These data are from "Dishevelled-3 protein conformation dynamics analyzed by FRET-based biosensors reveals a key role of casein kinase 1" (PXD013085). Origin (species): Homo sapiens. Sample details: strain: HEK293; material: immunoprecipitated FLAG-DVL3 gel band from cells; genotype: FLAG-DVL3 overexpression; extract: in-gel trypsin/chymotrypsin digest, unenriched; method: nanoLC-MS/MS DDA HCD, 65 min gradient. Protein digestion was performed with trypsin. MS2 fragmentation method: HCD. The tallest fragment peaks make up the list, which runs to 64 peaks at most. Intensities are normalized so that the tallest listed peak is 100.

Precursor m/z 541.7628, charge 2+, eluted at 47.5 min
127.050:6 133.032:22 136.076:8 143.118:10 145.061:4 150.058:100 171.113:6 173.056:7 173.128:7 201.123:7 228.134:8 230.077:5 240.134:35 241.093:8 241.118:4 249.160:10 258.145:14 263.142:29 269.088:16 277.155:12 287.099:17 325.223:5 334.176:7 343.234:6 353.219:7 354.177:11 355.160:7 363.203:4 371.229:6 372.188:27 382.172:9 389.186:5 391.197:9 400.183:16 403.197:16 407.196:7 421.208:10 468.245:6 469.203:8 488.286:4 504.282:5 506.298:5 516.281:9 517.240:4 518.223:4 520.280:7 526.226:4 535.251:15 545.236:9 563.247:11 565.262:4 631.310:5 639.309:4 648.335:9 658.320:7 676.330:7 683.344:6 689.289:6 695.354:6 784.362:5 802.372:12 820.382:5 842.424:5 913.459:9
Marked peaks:
mz,ion
150.058,y1 +M
263.142,y2 +I
407.196,y4 +GS
520.280,y5 +I
683.344,y6 +Y
173.056,b2 +GD
230.077,b3 +G
287.099,b4 +G
400.183,b5 +I
563.247,b6 +Y
676.330,b7 +I
820.382,b9 +GS
389.186,y4-H2O
269.088,b4-H2O
382.172,b5-H2O
545.236,b6-H2O
658.320,b7-H2O
802.372,b9-H2O
145.061,a2
372.188,a5
535.251,a6
648.335,a7
143.118,int. GI-CO
171.113,int. GI
173.128,int. SI-CO
201.123,int. SI
228.134,int. GGI
240.134,int. IGS-H2O
249.160,int. IY-CO
258.145,int. IGS
277.155,int. IY
334.176,int. GIY
371.229,int. IGSI
391.197,int. GGIY
421.208,int. YIGS
136.076,Imm-Y
Match: GDGGIYIGSIM
Reliability: 99%
Precursor mass error: -0.3 ppm
Share of listed intensity explained: 72%
Bond coverage: 8 of 10
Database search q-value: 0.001
Precursor neutral mass: 1081.511 Da
Stretches of unproven order: G1-D2, G8-S9